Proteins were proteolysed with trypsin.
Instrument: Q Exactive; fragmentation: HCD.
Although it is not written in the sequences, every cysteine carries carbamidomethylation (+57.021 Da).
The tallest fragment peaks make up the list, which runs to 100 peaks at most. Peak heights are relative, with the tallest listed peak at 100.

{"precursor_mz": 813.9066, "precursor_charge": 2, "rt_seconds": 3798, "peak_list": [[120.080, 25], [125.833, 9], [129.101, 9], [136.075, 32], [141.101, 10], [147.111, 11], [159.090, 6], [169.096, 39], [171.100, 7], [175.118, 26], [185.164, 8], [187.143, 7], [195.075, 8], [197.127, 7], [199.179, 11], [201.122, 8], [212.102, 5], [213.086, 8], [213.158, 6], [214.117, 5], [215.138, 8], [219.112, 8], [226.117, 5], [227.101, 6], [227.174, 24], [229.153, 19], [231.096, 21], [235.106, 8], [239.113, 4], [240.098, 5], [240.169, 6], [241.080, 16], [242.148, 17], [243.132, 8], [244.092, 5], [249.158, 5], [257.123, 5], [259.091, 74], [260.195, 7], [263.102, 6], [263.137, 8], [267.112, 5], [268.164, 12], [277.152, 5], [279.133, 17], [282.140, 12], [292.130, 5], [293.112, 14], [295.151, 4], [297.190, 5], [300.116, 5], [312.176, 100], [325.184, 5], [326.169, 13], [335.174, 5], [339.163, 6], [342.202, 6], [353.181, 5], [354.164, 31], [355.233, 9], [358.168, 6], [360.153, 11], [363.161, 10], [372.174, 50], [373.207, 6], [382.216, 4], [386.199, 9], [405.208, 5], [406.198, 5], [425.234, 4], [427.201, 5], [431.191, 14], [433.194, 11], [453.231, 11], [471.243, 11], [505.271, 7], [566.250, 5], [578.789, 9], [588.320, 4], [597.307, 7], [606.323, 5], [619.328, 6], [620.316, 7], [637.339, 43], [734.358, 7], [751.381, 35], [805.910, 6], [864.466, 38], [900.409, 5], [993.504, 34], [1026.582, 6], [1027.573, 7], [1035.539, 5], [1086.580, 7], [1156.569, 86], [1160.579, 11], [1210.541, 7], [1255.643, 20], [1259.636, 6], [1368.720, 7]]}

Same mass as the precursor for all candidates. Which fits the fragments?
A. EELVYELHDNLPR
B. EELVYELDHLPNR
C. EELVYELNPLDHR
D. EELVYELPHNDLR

Answer: C (EELVYELNPLDHR). Match counts for b and y ions: 11 for A, 11 for B, 14 for C and 11 for D.

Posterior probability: 99%
Peaks accounted for: y1 at 175.118; y2 at 312.176; y3 at 427.201; y5 at 637.339; y6 at 751.381; y7 at 864.466; y8 at 993.504; y9 at 1156.569; y9²⁺ at 578.789; y10 at 1255.643; y11 at 1368.720; b2 at 259.091; b3 at 372.174; b4 at 471.243; y2-NH3 at 295.151; y5-H2O at 619.328; y5-NH3 at 620.316; y6-NH3 at 734.358; b2-H2O at 241.080; b3-H2O at 354.164; b4-H2O at 453.231; a2 at 231.096; internal LV-CO at 185.164; internal NP at 212.102; internal LV at 213.158; internal EL-CO at 215.138; internal EL at 243.132; internal VY at 263.137; internal YE at 293.112; internal LNP at 325.184; internal PLD at 326.169; internal ELV at 342.202; internal YEL at 406.198; immonium Y at 136.075